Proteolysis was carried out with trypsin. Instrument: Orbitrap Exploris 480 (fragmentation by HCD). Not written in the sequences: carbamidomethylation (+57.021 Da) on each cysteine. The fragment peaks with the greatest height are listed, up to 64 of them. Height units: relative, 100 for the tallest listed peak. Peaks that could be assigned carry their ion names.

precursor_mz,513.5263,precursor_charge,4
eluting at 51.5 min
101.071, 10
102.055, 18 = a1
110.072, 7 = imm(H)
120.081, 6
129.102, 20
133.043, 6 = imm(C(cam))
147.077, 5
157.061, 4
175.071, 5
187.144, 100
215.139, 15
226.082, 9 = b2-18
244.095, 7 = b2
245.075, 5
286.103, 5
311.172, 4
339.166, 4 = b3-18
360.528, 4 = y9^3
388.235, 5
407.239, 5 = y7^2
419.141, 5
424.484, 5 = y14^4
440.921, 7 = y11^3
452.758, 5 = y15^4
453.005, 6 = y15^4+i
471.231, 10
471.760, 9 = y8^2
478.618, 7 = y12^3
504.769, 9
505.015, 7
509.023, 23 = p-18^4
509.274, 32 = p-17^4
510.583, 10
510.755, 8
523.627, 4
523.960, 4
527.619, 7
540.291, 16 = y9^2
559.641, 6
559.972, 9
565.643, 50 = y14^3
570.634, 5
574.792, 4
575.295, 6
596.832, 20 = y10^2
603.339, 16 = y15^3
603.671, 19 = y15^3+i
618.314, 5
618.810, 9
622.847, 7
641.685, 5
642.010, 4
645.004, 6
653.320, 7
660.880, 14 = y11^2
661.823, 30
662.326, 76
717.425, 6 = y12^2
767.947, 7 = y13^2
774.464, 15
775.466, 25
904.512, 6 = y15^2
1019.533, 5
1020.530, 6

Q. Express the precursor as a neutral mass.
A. 2050.076 Da, where the mass equals 4 times (m/z − 1.00728).

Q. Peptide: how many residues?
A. Residue count: 17.

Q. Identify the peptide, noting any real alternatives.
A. ENICTLKLHENIARPSR
Certainty: 99%
Close rivals: none